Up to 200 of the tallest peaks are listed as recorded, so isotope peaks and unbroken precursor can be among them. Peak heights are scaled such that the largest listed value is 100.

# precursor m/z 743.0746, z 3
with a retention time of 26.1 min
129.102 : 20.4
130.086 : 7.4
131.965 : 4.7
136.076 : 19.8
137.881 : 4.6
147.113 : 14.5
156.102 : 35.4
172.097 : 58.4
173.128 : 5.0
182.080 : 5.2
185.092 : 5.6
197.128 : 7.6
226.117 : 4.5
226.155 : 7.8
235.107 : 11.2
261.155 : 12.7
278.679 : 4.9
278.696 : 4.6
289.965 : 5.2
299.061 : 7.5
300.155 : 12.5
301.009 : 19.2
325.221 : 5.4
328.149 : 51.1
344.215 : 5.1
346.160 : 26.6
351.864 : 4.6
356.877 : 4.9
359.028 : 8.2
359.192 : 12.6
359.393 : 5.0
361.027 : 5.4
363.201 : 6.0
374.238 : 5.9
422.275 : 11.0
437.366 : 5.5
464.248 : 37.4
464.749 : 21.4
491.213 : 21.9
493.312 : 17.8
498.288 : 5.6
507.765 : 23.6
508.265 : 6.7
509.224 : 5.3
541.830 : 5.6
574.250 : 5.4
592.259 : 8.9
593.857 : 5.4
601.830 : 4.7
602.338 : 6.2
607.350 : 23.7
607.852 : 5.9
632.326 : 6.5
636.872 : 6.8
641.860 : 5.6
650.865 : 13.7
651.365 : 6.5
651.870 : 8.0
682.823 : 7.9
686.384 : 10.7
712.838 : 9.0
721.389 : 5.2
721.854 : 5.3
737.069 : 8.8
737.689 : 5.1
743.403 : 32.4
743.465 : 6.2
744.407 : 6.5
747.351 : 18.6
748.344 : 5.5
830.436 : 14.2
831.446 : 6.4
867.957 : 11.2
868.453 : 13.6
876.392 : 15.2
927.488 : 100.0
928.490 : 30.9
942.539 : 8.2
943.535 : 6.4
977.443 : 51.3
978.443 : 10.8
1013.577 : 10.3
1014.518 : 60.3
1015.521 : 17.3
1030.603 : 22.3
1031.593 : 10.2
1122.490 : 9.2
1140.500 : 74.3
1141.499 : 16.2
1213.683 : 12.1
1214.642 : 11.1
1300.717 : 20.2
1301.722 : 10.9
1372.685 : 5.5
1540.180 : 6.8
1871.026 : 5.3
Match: APKPVPPPASAK[Lactyl]SPSGPATQAAK [40%]
Marked peaks:
- y10, 927.488
- y11, 1014.518
- y10++, 464.248
- y10 M+1, 928.490
- b12++, 607.350
- y11++, 507.765
- y10++ M+1, 464.749
- y1-H2O, 129.102
- b13, 1300.717
- b5, 493.312
- y11 M+1, 1015.521
- y1, 147.113
- y9, 830.436
- b13++, 650.865
- y18++ M+1, 868.453
- SAK[Lactyl] internal, 359.192
- b12, 1213.683
- y18++, 867.957
- y12, 1214.642
- PKPV internal, 422.275
- b13 M+1, 1301.722
- y7, 686.384
- b11, 1013.577
- precursor-H2O+++, 737.069
- b10, 942.539
- b13++ M+2, 651.870
- y1-NH3, 130.086
- y11++ M+1, 508.265
- b13++ M+1, 651.365
- y9 M+1, 831.446
- b10 M+1, 943.535
- y8-H2O++, 363.201
- b12++ M+1, 607.852
- b11-H2O++, 498.288
- b13-H2O++, 641.860
- KPV internal, 325.221
- b7++, 344.215
- GPA internal, 226.117

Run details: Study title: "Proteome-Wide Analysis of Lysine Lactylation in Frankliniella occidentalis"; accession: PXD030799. Species sampled: Frankliniella sp. BIOUG14947-G11. Survey of lysine lactylation across the proteome of the western flower thrips, a vector of plant viruses. Whole thrips proteins were digested and lactylated peptides were enriched with an anti-lactyllysine antibody; there are no experimental groups. Sample conditions: material: whole insect; extract: anti-lactyllysine immunoaffinity enrichment. Digestion enzyme: trypsin. The instrument in this experiment was Q Exactive HF; ions were fragmented by HCD.